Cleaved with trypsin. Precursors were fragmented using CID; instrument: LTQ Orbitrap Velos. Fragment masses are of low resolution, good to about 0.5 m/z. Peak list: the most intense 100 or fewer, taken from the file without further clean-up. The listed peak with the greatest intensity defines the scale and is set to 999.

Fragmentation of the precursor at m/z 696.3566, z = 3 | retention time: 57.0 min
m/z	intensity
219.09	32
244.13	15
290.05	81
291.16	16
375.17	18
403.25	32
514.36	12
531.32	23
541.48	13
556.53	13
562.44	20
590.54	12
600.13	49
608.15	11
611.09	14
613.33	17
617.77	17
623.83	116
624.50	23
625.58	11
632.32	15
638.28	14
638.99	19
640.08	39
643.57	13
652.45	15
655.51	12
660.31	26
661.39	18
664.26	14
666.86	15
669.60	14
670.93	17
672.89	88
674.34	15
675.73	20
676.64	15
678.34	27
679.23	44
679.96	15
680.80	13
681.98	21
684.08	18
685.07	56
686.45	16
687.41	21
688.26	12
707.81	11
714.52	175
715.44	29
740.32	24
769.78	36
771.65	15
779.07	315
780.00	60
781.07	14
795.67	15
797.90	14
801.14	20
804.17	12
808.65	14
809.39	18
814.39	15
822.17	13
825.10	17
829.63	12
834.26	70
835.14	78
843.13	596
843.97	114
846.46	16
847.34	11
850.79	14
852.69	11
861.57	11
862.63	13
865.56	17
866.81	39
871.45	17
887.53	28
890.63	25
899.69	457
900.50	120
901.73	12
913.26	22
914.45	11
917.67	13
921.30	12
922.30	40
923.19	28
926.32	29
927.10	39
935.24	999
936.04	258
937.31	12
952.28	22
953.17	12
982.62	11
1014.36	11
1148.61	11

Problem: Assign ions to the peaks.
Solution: y12^2 (714.52), y13^2 (779.07), y14^2 (843.13), y15^2 (899.69), y15^3 (600.13), y16^2 (935.24), y16^3 (623.83), y17^3 (672.89), b2 (219.09), b3 (290.05), b4 (403.25), b5 (531.32), b6 (660.31), y15-H2O^2 (890.63)

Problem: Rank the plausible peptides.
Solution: AFALQEGEQVLWEGRPEK (confidence 0.99)